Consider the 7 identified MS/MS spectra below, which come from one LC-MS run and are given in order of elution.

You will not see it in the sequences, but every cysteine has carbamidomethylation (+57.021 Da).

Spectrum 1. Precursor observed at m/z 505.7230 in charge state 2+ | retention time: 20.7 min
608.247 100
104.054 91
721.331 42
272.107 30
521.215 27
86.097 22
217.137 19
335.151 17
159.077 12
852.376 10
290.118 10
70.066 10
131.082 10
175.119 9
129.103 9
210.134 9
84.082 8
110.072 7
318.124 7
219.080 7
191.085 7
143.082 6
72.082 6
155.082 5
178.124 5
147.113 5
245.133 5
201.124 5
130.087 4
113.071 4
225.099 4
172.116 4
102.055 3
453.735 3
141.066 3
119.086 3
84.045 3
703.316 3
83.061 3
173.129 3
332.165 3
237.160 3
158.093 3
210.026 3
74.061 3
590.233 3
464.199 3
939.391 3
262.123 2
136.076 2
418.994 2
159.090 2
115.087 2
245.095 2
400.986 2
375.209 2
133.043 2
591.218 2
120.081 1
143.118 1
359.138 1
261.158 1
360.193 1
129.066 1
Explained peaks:
- 84.045: immonium E-H2O
- 86.097: immonium L/I
- 102.055: immonium E
- 104.054: immonium M
- 131.082: a2
- 133.043: immonium C(cam)
- 141.066: b2-H2O
- 158.093: y1-NH3
- 159.077: b2
- 173.129: int(LS-CO)
- 175.119: y1
- 191.085: int(SM-CO)
- 201.124: int(LS)
- 217.137: int(ML-CO)
- 219.080: int(SM)
- 245.133: int(ML)
- 262.123: a3
- 272.107: b3-H2O
- 290.118: b3
- 318.124: y2-NH3
- 332.165: int(SML)
- 335.151: y2
- 464.199: y3
- 521.215: y4
- 590.233: y5-H2O
- 591.218: y5-NH3
- 608.247: y5
- 703.316: y6-H2O
- 721.331: y6
- 852.376: y7
Candidate: ASMLSGECR
Chance of being right: 99%
Alternatives: nothing close
Source protein: Mitochondrial inner membrane protease ATP23 (FUG_LOCUS245026, A0A2H3FHR5)
Residues whose order the peaks leave open: A1-S2

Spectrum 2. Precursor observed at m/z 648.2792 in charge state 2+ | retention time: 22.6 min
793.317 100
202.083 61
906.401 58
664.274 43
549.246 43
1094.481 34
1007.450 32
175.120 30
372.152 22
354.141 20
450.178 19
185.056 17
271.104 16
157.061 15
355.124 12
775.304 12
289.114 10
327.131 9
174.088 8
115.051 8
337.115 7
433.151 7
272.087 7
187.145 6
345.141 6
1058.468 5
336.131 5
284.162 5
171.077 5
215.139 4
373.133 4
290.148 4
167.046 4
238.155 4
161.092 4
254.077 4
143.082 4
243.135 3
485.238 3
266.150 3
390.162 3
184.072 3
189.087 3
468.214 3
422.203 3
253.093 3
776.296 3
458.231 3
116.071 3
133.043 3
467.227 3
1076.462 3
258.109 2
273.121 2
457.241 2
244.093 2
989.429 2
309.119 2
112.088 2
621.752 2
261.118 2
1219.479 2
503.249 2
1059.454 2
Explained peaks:
- 112.088: immonium R-NH3
- 133.043: immonium C(cam)
- 161.092: int(ST-CO)
- 171.077: int(ST-H2O)
- 174.088: a2
- 175.120: y1
- 184.072: b2-H2O
- 185.056: b2-NH3
- 187.145: int(TI-CO)
- 189.087: int(ST)
- 202.083: b2
- 215.139: int(TI)
- 243.135: int(IE)
- 261.118: a3
- 271.104: b3-H2O
- 272.087: b3-NH3
- 273.121: y2-NH3
- 289.114: b3
- 290.148: y2
- 372.152: b4-H2O
- 373.133: b4-NH3
- 390.162: b4
- 433.151: y3-NH3
- 450.178: y3
- 485.238: b5-H2O
- 503.249: b5
- 549.246: y4
- 664.274: y5
- 775.304: y6-H2O
- 776.296: y6-NH3
- 793.317: y6
- 906.401: y7
- 989.429: y8-H2O
- 1007.450: y8
- 1076.462: y9-H2O
- 1094.481: y9
Candidate: SNSTIEDVCDR
Chance of being right: 99%
Alternatives: nothing close
Source protein: Uncharacterized protein (FUG_LOCUS89403, A0A2H3HL50)
Residues whose order the peaks leave open: S1-N2

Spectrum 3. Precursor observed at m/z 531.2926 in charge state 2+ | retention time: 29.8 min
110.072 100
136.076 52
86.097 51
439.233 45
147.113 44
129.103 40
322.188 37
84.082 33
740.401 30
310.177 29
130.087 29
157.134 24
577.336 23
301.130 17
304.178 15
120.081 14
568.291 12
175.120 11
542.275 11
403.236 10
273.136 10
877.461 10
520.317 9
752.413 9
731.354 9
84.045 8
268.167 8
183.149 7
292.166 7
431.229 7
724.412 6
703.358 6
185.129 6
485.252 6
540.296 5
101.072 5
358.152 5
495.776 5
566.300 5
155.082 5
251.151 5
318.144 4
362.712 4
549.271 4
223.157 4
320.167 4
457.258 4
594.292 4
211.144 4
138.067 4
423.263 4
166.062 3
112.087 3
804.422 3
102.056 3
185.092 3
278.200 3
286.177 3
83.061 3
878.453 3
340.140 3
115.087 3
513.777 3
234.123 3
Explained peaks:
- 84.082: immonium K-NH3
- 86.097: immonium L/I
- 110.072: immonium H
- 129.103: y1-H2O
- 130.087: y1-NH3
- 136.076: immonium Y
- 147.113: y1
- 155.082: int(GP)
- 157.134: a2
- 183.149: int(PL-CO)
- 185.129: b2
- 211.144: int(PL)
- 223.157: int(LH-CO)
- 234.123: b4-H2O^2
- 251.151: int(LH)
- 268.167: int(GPL)
- 273.136: int(HY-CO)
- 292.166: y2-H2O
- 301.130: int(HY)
- 304.178: b3-H2O
- 310.177: y2
- 318.144: int(YGP)
- 320.167: b6^2
- 322.188: b3
- 358.152: int(HYG)
- 423.263: y3
- 431.229: int(YGPL)
- 439.233: y7^2
- 457.258: a4
- 485.252: b4
- 495.776: y8^2
- 520.317: y4
- 542.275: b5
- 577.336: y5
- 724.412: a7
- 740.401: y6
- 752.413: b7
- 877.461: y7
Candidate: ALHYGPLYK
Chance of being right: 99%
Alternatives: nothing close
Source protein: Fatty acid hydroxylase domain-containing protein (FUG_LOCUS350167, A0A2H3FIM0)
Residues whose order the peaks leave open: none

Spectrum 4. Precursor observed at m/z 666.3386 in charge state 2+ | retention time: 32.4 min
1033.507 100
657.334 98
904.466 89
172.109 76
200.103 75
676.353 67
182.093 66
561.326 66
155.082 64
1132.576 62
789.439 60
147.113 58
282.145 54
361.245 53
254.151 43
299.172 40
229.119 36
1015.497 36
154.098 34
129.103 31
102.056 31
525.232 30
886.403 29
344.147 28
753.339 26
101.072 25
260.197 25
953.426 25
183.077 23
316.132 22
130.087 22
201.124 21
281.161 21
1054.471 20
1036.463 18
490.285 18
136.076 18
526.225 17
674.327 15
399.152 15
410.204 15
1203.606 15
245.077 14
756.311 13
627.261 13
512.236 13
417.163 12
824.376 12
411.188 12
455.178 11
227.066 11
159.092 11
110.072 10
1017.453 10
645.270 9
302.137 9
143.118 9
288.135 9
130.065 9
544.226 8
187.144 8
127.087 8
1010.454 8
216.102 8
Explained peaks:
- 101.072: a1
- 102.056: immonium E
- 129.103: y1-H2O
- 130.087: y1-NH3
- 147.113: y1
- 172.109: a2
- 182.093: b2-H2O
- 183.077: b2-NH3
- 200.103: b2
- 201.124: int(VE-CO)
- 227.066: int(ED-H2O)
- 229.119: int(VE)
- 245.077: int(ED)
- 260.197: y2
- 281.161: b3-H2O
- 282.145: b3-NH3
- 299.172: b3
- 302.137: int(AET)
- 344.147: int(VED)
- 361.245: y3
- 410.204: b4-H2O
- 411.188: b4-NH3
- 417.163: int(DAET)
- 490.285: y4
- 525.232: b5-H2O
- 561.326: y5
- 657.334: p-H2O^2
- 676.353: y6
- 753.339: b7-H2O
- 789.439: y7
- 824.376: b8-H2O
- 904.466: y8
- 953.426: b9-H2O
- 1015.497: y9-H2O
- 1033.507: y9
- 1054.471: b10-H2O
- 1132.576: y10
- 1203.606: y11
Candidate: QAVEDLDAETIK
Chance of being right: 99%
Alternatives: nothing close
Source protein: BAR domain-containing protein (FUG_LOCUS511780, A0A2H3HMQ9)
Residues whose order the peaks leave open: none

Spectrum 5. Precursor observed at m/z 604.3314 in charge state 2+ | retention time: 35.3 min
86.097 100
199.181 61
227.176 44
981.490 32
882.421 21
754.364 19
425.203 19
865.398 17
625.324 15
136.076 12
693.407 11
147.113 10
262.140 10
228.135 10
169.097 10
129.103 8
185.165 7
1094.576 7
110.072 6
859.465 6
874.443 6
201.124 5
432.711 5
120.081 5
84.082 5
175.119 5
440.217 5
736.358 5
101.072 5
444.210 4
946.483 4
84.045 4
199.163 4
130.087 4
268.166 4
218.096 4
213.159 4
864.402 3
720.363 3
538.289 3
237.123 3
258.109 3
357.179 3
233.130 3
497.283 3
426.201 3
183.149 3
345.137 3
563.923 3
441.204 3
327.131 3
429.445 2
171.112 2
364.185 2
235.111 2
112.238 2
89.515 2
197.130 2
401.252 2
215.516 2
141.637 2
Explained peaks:
- 84.045: immonium E-H2O
- 84.082: immonium K-NH3
- 86.097: immonium L/I
- 101.072: immonium Q
- 129.103: y1-H2O
- 130.087: y1-NH3
- 136.076: immonium Y
- 147.113: y1
- 185.165: int(LV-CO)
- 199.181: a2
- 201.124: int(SI)
- 213.159: int(LV)
- 227.176: b2
- 228.135: int(VQ)
- 258.109: int(QE)
- 262.140: y2
- 357.179: int(VQE)
- 364.185: int(SIY)
- 425.203: y3
- 432.711: y7-H2O^2
- 444.210: int(VQES)
- 538.289: y4
- 625.324: y5
- 736.358: y6-H2O
- 754.364: y6
- 865.398: y7-NH3
- 882.421: y7
- 981.490: y8
- 1094.576: y9
Candidate: ILVQESIYDK
Chance of being right: 99%
Alternatives: nothing close
Residues whose order the peaks leave open: none

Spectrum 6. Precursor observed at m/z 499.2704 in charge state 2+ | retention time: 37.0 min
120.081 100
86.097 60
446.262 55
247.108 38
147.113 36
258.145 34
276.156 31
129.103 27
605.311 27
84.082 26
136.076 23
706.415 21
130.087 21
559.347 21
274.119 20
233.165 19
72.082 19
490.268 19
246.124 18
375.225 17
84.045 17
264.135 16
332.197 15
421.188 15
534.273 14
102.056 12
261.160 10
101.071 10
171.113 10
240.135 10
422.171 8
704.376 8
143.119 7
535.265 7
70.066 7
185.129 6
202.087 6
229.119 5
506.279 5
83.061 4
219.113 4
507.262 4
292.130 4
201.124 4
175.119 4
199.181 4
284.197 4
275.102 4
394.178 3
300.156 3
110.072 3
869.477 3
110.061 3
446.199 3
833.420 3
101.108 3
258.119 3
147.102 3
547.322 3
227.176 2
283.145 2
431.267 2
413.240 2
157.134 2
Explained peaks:
- 72.082: immonium V
- 84.045: immonium E-H2O
- 84.082: immonium K-NH3
- 86.097: immonium L/I
- 101.071: a1
- 101.108: immonium K
- 102.056: immonium E
- 120.081: immonium F
- 129.103: y1-H2O
- 130.087: y1-NH3
- 136.076: immonium Y
- 143.119: int(AV-CO)
- 147.113: y1
- 157.134: int(IA-CO)
- 171.113: int(AV)
- 185.129: int(IA)
- 201.124: int(VE-CO)
- 229.119: int(VE)
- 233.165: int(FI-CO)
- 258.145: y2-H2O
- 261.160: int(FI)
- 264.135: a2
- 274.119: b2-H2O
- 275.102: b2-NH3
- 276.156: y2
- 284.197: int(IAV)
- 292.130: b2
- 300.156: int(AVE)
- 332.197: int(FIA)
- 375.225: y3
- 413.240: int(IAVE)
- 421.188: b3-H2O
- 422.171: b3-NH3
- 431.267: int(FIAV)
- 446.262: y4
- 490.268: p-H2O^2
- 534.273: b4-H2O
- 559.347: y5
- 605.311: b5-H2O
- 704.376: b6-H2O
- 706.415: y6
- 833.420: b7-H2O
- 869.477: y7
Candidate: QYFIAVEK
Chance of being right: 99%
Alternatives: nothing close
Source protein: ATP-dependent RNA helicase FAL1 (FAL1, Q4IAA0)
Residues whose order the peaks leave open: none

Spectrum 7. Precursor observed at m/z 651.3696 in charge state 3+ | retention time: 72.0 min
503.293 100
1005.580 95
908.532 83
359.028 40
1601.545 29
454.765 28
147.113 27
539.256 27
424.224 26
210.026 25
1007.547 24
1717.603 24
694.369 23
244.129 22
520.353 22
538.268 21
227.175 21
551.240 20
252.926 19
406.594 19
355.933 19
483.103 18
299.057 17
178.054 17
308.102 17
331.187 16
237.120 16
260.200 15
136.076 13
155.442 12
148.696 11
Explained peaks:
- 136.076: immonium Y
- 147.113: y1
- 227.175: int(II)
- 260.200: y2
- 424.224: int(YFL)
- 454.765: y7^2
- 503.293: y8^2
- 520.353: y4
- 908.532: y7
- 1005.580: y8
Candidate: ASTNSIILFPPQYFLLK
Chance of being right: 90%
Alternatives: nothing close
Residues whose order the peaks leave open: A1-F9, P11-Y13, F14-L15

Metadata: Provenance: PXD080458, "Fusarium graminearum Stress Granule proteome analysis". Organism: Fusarium graminearum. Sample conditions: extract: stress granule-enriched fraction. Digestion was done with trypsin. Instrument for these spectra: Q Exactive.